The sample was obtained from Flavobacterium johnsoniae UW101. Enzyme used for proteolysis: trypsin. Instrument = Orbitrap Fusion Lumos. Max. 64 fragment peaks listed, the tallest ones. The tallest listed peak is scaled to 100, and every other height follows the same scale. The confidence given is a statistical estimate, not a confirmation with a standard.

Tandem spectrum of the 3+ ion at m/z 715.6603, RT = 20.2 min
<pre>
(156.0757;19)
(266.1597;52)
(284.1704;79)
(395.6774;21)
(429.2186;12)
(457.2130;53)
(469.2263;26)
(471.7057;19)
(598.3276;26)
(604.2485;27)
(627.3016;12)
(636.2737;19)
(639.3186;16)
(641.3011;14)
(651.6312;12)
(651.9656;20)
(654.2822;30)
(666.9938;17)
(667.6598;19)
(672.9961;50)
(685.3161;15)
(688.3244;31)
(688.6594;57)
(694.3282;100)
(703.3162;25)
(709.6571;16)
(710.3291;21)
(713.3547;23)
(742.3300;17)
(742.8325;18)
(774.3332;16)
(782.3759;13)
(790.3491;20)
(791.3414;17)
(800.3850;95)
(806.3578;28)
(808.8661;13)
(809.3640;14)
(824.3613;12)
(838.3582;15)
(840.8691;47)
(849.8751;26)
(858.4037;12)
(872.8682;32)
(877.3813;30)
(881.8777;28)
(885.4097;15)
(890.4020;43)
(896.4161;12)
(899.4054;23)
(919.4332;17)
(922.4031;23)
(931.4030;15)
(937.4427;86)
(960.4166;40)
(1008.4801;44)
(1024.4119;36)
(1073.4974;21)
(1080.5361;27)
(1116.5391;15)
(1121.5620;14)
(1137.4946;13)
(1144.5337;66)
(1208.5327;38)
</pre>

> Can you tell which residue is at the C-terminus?
K = lysine.

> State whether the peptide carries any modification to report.
Yes. Modification list: oxidation on M5 and oxidation on M9.

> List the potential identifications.
RNADM(ox)VSSM(ox)LAHSDQSVHK - 99%

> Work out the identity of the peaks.
precursor-CH4SO+++ at 694.3282, y7 at 800.3850, y8 at 937.4427, y2 at 284.1704, b11-CH4SO at 1144.5337, b4 at 457.2130, y2-H2O at 266.1597, y9 at 1008.4801, b9-CH4SO at 960.4166, b11 at 1208.5327, b9 at 1024.4119, b16-H2O++ at 872.8682, b8 at 877.3813, b16++ at 881.8777, b5 at 604.2485, y5 at 598.3276, y8++ at 469.2263, b6 at 703.3162, y6 at 713.3547, b17-H2O++ at 922.4031, b7++ at 395.6774, b10-CH4SO at 1073.4974, b7 at 790.3491, y8-H2O at 919.4332, precursor-H2O+++ at 709.6571, b6-CH4SO at 639.3186, b14++ at 774.3332, b15++ at 838.3582, b17++ at 931.4030, y10 at 1121.5620, b10 at 1137.4946, y7-H2O at 782.3759, a4 at 429.2186